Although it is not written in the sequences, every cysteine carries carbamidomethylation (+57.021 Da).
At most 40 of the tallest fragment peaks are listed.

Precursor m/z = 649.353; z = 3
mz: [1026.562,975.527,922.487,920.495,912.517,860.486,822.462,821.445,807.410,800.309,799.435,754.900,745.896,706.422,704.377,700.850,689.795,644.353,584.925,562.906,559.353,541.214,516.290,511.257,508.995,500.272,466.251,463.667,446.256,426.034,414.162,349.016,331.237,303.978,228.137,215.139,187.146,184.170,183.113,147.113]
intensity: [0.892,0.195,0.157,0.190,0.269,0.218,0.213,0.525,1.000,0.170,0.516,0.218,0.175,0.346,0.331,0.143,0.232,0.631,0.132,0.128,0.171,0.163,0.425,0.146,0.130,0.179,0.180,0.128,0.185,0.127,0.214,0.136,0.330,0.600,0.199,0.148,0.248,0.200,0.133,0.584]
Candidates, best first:
* TLLRDEALNIYQNLNR (confidence 90%)
Formula: C84H140N26O27
Theoretical neutral mass: 1945.0381 Da
Share of listed intensity explained: 38%
Bonds covered: 7 of 15
Protein's organism: Danio rerio
Precursor neutral mass: 1945.037 Da
Assigned peaks: 516.29 y4, 644.35 y5, 807.41 y6, 920.50 y7, 215.14 b2, 799.44 b7, 912.52 b8, 1026.56 b9, 187.15 a2

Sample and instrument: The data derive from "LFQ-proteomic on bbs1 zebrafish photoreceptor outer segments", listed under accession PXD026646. Origin (species): Danio rerio. Enzyme used for proteolysis: trypsin. The instrument was Q Exactive HF, and the fragmentation method was HCD.